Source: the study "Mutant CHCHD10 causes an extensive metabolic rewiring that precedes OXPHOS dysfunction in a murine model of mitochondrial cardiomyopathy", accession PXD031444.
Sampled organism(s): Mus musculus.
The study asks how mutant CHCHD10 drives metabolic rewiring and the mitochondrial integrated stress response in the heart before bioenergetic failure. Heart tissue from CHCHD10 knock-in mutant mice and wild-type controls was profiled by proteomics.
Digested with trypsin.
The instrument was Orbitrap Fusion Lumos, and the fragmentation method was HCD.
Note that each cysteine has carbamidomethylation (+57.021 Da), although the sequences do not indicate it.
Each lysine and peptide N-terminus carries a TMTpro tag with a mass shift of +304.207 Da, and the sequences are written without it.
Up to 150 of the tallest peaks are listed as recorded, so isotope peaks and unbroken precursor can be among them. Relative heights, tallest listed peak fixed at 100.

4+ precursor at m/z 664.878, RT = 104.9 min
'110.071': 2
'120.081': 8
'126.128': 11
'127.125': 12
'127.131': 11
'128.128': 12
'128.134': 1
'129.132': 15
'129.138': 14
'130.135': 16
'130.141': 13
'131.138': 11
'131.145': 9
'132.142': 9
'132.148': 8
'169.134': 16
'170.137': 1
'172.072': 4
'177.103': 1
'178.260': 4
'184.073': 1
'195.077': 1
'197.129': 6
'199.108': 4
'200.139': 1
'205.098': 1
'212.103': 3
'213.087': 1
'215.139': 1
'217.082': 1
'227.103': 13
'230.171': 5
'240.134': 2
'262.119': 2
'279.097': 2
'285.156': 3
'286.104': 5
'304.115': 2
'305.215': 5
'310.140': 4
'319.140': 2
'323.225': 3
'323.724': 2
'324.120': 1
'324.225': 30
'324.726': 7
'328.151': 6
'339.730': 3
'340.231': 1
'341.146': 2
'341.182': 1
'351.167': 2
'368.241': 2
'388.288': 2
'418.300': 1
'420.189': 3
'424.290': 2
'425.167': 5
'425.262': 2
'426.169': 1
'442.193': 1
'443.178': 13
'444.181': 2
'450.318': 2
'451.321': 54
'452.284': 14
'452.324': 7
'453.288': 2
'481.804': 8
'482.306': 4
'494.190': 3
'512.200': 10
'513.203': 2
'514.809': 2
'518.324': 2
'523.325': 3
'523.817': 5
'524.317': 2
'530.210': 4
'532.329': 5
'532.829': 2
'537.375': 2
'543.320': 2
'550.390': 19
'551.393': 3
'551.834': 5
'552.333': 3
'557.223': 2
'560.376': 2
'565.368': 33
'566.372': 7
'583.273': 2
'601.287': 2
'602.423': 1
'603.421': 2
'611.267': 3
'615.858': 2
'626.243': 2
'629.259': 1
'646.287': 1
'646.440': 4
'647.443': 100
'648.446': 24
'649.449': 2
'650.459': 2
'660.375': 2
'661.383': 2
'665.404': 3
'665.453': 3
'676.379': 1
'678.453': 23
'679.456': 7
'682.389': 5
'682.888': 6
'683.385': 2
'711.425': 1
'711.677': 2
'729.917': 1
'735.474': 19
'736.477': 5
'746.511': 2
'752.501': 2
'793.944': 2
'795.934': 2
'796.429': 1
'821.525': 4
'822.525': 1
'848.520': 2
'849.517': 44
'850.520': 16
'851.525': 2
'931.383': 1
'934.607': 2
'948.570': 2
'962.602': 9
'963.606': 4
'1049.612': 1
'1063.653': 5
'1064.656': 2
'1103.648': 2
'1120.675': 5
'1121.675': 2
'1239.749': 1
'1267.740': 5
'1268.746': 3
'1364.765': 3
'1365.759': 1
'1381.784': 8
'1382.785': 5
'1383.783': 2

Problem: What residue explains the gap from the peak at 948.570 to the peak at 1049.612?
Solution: The step is 101.042; threonine (T) has residue mass 101.048 and matches it.

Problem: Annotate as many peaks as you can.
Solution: y1 +K at 451.32, y2 +V at 550.39, y3 +P at 647.44, y3 2+ at 324.23, y4 +V at 746.51, y6 +DS at 948.57, y7 +T at 1049.61, b1 +F at 452.28, b2 +L at 565.37, b3 +L at 678.45, b4 +G at 735.47, b5 +N at 849.52, b6 +L at 962.60, b7 +T at 1063.65, b8 +G at 1120.68, b9 +F at 1267.74, b10 +N at 1381.78, b8-NH3 at 1103.65, b10-NH3 at 1364.77, a1 at 424.29, a2 at 537.38, a5 at 821.53, a6 at 934.61, a9 at 1239.75, prec-H2O 4+ at 660.38, internal-VP-CO at 169.13, internal-GN at 172.07, internal-GF-CO at 177.10, internal-VP at 197.13, internal-PE-CO at 199.11, internal-GF at 205.10, internal-NP at 212.10, internal-LT at 215.14, internal-TD at 217.08, internal-PE at 227.10, internal-FN at 262.12, internal-LGN at 285.16, internal-TDS-H2O at 286.10, internal-TDS at 304.12, internal-PET-H2O at 310.14, internal-GFN at 319.14, internal-PET at 328.15, internal-NPE at 341.15, internal-TGFN at 420.19, internal-NPET at 442.19, internal-PETD at 443.18, internal-PETDS at 530.21, F immonium at 120.08, cleaved tag at 305.22, reporter ion at 126.13, reporter ion at 127.13, reporter ion at 127.13, reporter ion at 128.13, reporter ion at 128.13, reporter ion at 129.13, reporter ion at 129.14, reporter ion at 130.14, reporter ion at 130.14, reporter ion at 131.14, reporter ion at 131.15, reporter ion at 132.14, reporter ion at 132.15, internal-VP-CO isotope at 170.14, y3 2+ isotope at 324.73, internal-PETD isotope at 444.18, y1 isotope at 452.32, b1 isotope at 453.29, y2 isotope at 551.39, b2 isotope at 566.37, y3 isotope at 648.45, y3 2nd isotope at 649.45, b3 isotope at 679.46, b4 isotope at 736.48, a5 isotope at 822.53, b5 isotope at 850.52, b5 2nd isotope at 851.53, b6 isotope at 963.61, b7 isotope at 1064.66, b8 isotope at 1121.68, b9 isotope at 1268.75, b10-NH3 isotope at 1365.76, b10 isotope at 1382.79, b10 2nd isotope at 1383.78

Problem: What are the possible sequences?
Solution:
#1 FLLGNLTGFNPETDSVPVK | 0.99

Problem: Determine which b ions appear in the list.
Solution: b1, b2, b3, b4, b5, b6, b7, b8, b9 and b10.

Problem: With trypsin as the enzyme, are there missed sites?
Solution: There are none.

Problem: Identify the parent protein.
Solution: Isoleucine--tRNA ligase, mitochondrial (Iars2, Q8BIJ6), residues 732 to 750.

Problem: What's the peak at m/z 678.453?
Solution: It is b3 at m/z 678.453: the first 3 residues (FLL), charge 1+.